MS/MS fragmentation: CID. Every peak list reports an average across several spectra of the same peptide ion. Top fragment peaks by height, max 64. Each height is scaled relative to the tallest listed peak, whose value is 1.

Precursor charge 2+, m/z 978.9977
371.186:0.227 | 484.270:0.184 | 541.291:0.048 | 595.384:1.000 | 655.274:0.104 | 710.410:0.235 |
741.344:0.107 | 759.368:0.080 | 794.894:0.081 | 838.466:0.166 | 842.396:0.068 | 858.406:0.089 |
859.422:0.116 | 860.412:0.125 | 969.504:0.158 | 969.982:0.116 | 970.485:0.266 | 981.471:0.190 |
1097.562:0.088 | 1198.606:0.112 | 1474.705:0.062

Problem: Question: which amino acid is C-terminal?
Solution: Residue: arginine (R).

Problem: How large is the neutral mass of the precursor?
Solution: 1955.981 Da, the result of (m/z minus 1.00728) times 2.

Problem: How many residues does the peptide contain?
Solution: A total of 17 residues.

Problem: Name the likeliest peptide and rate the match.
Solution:
  LQELGSMTQMQDPPLLR (confident, 99%)

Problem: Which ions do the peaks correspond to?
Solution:
  595.384 y5
  970.485 prec-H2O 2+ isotope
  710.410 y6
  371.186 b3
  484.270 b4
  838.466 y7
  969.504 y8
  860.412 b8
  969.982 prec-H2O 2+
  1198.606 y10
  741.344 b7-H2O
  1097.562 y9
  842.396 b8-H2O
  541.291 b5

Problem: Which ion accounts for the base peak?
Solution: Ion: y5. m/z: 595.384. Corresponds to the last 5 residues (PPLLR), charge 1+.

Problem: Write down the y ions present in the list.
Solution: y5, y6, y7, y8, y9 and y10.

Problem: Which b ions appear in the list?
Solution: b3, b4, b5 and b8.